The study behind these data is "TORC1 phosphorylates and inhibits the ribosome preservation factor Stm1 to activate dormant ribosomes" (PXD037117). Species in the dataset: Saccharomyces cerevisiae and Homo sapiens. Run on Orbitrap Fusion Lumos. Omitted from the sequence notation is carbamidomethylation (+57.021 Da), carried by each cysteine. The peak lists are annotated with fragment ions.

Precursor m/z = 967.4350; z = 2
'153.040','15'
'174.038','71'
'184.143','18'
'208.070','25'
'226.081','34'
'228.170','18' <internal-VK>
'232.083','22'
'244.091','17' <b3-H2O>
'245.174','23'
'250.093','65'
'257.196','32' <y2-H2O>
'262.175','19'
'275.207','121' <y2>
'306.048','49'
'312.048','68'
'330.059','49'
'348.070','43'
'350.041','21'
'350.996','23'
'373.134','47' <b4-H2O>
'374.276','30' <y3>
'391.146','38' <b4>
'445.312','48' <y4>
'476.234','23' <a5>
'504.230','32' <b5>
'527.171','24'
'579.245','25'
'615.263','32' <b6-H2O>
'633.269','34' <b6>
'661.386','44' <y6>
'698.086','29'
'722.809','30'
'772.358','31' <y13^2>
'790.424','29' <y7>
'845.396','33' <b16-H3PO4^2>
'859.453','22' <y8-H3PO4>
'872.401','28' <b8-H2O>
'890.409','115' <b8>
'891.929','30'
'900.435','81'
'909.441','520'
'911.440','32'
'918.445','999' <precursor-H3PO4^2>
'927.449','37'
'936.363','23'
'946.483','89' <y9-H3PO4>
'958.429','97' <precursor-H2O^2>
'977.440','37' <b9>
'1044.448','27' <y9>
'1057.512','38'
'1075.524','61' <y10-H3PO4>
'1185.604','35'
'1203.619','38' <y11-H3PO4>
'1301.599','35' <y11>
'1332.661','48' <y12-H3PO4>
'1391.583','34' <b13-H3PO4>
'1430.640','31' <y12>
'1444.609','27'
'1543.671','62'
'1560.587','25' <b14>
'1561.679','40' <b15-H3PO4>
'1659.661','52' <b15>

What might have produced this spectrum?
SSSELEKESS(ph)ESEAVKK
ID confidence: 0.95
Also possible: SSSELEKES(ph)SESEAVKK, probability 0.05

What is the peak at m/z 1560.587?
m/z 1560.587 corresponds to b14, i.e. the first 14 residues (SSSELEKESSESEA), charge 1+.

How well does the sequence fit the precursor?
With a calculated m/z of 967.4355, the error comes to -0.6 ppm.

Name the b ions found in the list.
b4, b5, b6, b8, b9, b14 and b15.